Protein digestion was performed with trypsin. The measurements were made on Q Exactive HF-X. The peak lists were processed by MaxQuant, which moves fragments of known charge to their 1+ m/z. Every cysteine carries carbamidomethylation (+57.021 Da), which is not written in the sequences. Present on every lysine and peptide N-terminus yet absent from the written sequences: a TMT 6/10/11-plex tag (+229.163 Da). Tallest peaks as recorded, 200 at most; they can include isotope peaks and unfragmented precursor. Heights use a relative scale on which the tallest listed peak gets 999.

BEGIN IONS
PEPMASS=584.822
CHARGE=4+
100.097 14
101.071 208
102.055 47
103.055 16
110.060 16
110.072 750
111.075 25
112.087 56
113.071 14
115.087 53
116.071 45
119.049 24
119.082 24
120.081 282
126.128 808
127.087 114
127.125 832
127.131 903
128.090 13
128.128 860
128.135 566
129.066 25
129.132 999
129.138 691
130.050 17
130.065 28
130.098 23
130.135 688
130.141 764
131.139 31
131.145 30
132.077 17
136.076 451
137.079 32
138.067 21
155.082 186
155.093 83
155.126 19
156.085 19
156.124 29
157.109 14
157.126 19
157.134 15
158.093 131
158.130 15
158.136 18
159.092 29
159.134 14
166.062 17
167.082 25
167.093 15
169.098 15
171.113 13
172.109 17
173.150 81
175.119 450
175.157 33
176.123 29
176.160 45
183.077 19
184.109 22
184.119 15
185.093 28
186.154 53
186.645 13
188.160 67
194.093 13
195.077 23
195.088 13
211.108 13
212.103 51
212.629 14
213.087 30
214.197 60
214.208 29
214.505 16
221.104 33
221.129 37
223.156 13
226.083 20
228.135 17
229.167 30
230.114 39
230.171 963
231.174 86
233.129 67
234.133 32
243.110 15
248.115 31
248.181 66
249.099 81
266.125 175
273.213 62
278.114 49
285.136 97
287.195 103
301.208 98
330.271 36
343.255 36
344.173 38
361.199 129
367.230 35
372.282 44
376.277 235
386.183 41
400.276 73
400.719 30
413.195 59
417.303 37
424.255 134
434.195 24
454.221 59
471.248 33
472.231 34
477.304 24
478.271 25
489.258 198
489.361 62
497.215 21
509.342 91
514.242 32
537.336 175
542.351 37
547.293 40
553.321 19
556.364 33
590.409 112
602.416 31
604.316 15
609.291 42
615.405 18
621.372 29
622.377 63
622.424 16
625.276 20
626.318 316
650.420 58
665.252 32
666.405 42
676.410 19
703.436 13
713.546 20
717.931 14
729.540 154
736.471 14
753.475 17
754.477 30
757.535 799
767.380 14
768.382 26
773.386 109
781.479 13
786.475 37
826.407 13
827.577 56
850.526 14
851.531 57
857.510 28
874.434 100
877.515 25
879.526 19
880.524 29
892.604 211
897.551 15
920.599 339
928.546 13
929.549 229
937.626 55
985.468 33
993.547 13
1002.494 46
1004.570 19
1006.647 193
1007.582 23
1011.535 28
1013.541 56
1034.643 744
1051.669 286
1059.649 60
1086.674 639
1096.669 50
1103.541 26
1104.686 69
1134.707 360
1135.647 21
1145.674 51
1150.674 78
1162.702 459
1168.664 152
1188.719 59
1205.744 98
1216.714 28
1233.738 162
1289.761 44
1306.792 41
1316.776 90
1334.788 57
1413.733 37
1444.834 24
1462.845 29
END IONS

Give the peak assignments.
101.071 [imm. Q], 110.072 [imm. H], 111.075 [imm. H M+1], 112.087 [imm. R-NH3], 120.081 [imm. F], 126.128 [tag reporter], 127.125 [tag reporter], 127.131 [tag reporter], 128.128 [tag reporter], 128.135 [tag reporter], 129.132 [tag reporter], 129.138 [tag reporter], 130.135 [tag reporter], 130.141 [tag reporter], 131.139 [tag reporter], 131.145 [tag reporter], 136.076 [imm. Y], 137.079 [imm. Y M+1], 157.109 [y1-H2O], 158.093 [y1-NH3], 159.092 [imm. W], 175.119 [y1], 176.123 [y1 M+1], 212.103 [int TQ-H2O], 230.114 [int TQ], 230.171 [cleaved tag], 231.174 [cleaved tag M+1], 243.110 [int NQ], 266.125 [int HQ], 278.114 [int YN], 285.136 [int FH], 287.195 [b1], 344.173 [y2-NH3], 361.199 [y2], 372.282 [a2], 386.183 [int TFH], 400.276 [b2], 413.195 [int FHQ], 471.248 [y3-H2O], 472.231 [y3-NH3], 489.258 [y3], 514.242 [int QTFH], 609.291 [y4-NH3], 626.318 [y4], 729.540 [a3], 757.535 [b3], 773.386 [y5], 874.434 [y6], 892.604 [a4], 920.599 [b4], 985.468 [y7-NH3], 1002.494 [y7], 1006.647 [a5], 1034.643 [b5], 1103.541 [y8], 1134.707 [a6], 1145.674 [b6-NH3], 1162.702 [b6], 1205.744 [a7], 1216.714 [b7-NH3], 1233.738 [b7], 1306.792 [a8], 1316.776 [b8-H2O], 1334.788 [b8], 1444.834 [b9-H2O], 1462.845 [b9]

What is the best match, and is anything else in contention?
GLKYNQATQTFHQWR, probability 99%